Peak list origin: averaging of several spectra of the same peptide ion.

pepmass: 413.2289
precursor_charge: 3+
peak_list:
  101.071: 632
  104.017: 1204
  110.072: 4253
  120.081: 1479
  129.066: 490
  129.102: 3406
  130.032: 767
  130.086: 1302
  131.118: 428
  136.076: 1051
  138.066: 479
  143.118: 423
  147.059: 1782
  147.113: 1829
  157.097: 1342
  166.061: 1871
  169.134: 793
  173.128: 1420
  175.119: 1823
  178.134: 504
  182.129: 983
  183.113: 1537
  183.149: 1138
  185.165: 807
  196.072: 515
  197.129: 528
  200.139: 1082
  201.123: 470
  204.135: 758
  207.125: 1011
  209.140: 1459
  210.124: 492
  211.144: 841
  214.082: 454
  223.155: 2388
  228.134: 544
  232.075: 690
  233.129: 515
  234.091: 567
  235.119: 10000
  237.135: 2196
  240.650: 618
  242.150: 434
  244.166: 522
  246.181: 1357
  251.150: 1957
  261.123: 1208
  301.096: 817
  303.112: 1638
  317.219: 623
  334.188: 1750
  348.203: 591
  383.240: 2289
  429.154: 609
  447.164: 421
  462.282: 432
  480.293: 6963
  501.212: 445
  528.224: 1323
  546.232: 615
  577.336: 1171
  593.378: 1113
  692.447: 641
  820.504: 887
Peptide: VGSC(pam)GAVLPHVK
Probability: 99%
Modifications: propionamide on C4
Chemical formula: C54H92N16O15S
Share of listed intensity explained: 39%
Residues whose order the peaks leave open: V1-G2, S3-C4, G5-A6
Peak labels: 110.072 is immonium H; 129.102 is a2; 130.086 is y1-17; 147.113 is y1; 157.097 is b2; 228.134 is int(GAV); 240.650 is y4^2+; 246.181 is y2; 303.112 is int(C(pam)GA); 334.188 is int(PHV); 348.203 is int(LPH); 383.240 is y3; 462.282 is y4-18; 480.293 is y4; 528.224 is b6-18; 546.232 is b6; 593.378 is y5; 692.447 is y6; 820.504 is y8

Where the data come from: Source species: Escherichia coli. Fragmented using HCD.